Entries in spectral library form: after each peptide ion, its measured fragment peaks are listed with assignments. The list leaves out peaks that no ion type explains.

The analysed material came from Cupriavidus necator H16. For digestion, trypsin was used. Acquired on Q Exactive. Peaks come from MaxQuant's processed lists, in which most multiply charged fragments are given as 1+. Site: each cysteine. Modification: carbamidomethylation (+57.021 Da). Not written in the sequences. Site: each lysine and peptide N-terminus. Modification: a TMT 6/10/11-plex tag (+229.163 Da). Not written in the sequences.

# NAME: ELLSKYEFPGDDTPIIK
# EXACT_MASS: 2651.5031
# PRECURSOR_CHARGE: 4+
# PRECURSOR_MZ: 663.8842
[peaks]
120.082   119 imm F
136.076   57 imm Y
155.082   48 internal PG
183.150   451 internal PI-CO
211.145   190 internal PI
230.171   250 cleaved tag
270.110   140 internal PGD
331.219   39 a1
359.214   114 b1
376.277   586 y1
385.137   221 internal PGDD
472.298   102 b2
486.184   41 internal PGDDT
489.361   992 y2
585.382   67 b3
602.445   279 y3
699.499   722 y4
1001.679   45 a5
1029.675   230 b5
1164.742   85 a6
1167.659   53 y9-NH3
1192.737   200 b6
1293.784   209 a7
1321.779   999 b7
1440.853   349 a8
1450.836   32 b8-H2O
1468.847   740 b8
1622.922   72 b10
1737.949   207 b11
1834.963   34 b12-H2O
1852.975   520 b12
1936.010   110 b13-H2O
1954.023   123 b13
Confidence: confident, 99%

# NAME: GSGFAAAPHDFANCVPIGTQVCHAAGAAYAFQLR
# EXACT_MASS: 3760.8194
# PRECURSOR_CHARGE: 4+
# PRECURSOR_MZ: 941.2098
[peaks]
110.072   372 imm H
120.082   128 imm F
133.044   81 imm C(cam)
136.077   128 imm Y
175.120   205 y1
207.125   126 internal PH-CO
230.172   235 cleaved tag
235.120   237 internal PH
350.148   240 internal PHD
497.273   84 internal PIGTQ
578.317   167 b4
649.354   410 b5
692.395   87 a6
720.391   789 b6
763.435   117 a7
791.428   999 b7
868.473   115 y7
996.531   342 y9
1025.544   156 b9
1067.567   597 y10
1138.604   444 y11
1140.570   665 b10
1259.644   140 a11
1275.665   360 y12
1287.637   402 b11
1358.675   284 b12
1435.694   205 y13
1472.720   367 b13
1604.754   172 a14
1632.749   362 b14
1820.889   128 y17
2031.035   448 y19
Confidence: confident, 99%

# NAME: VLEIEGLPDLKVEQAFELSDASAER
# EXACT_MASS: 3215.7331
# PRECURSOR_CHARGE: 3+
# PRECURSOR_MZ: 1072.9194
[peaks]
120.082   38 imm F
158.094   22 y1-NH3
175.120   122 y1
213.089   25 internal PD
230.172   309 cleaved tag
301.245   84 a1
329.241   181 b1
442.325   81 b2
533.271   215 y5
543.374   22 a3
571.368   161 b3
684.453   68 b4
813.498   81 b5
870.517   124 b6
955.602   38 a7
983.605   120 b7
1066.922   27 p-H2O+++
1124.526   34 y10
1195.559   19 y11
1195.682   82 b9
1323.621   20 y12
1452.662   28 y13
1551.726   58 y14
1666.031   104 b11
2022.070   223 y16
2093.233   33 b15
2234.155   141 y18
2404.262   88 y20
2684.487   43 b20
2888.504   66 y24
3216.759   999 p
Confidence: confident, 99%

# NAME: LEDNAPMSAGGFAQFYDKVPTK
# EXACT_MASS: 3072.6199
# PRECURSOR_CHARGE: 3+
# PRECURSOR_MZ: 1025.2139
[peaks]
120.082   114 imm F
136.077   47 imm Y
230.171   730 cleaved tag
315.261   90 a1
343.256   104 b1
376.278   179 y1
472.298   122 b2
574.378   661 y3
587.326   308 b3
673.446   102 y4
701.367   237 b4
744.410   136 a5
772.406   367 b5
1000.496   61 b7
1030.707   501 y5
1087.532   47 b8
1140.559   44 b9-H2O
1145.735   95 y6
1215.586   53 b10
1308.799   106 y7
1455.864   98 y8
1916.069   47 y13
1987.111   52 y14
2043.941   53 b17
2302.236   174 y17
2401.191   138 b18
2487.303   46 y19
2500.264   109 b19
3073.635   999 p
Confidence: confident, 99%

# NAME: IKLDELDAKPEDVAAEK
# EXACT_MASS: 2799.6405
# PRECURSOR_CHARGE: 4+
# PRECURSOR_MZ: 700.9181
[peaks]
230.172   999 cleaved tag
376.278   692 y1
505.320   148 y2
576.357   213 y3
746.463   293 y5
928.628   773 b4
1057.672   178 b5
1087.586   592 y8
1285.782   538 b7
1515.882   344 y10
1714.074   296 b9
1873.036   180 y13
2055.200   928 b12
2154.269   166 b13
2225.303   225 b14
Confidence: confident, 99%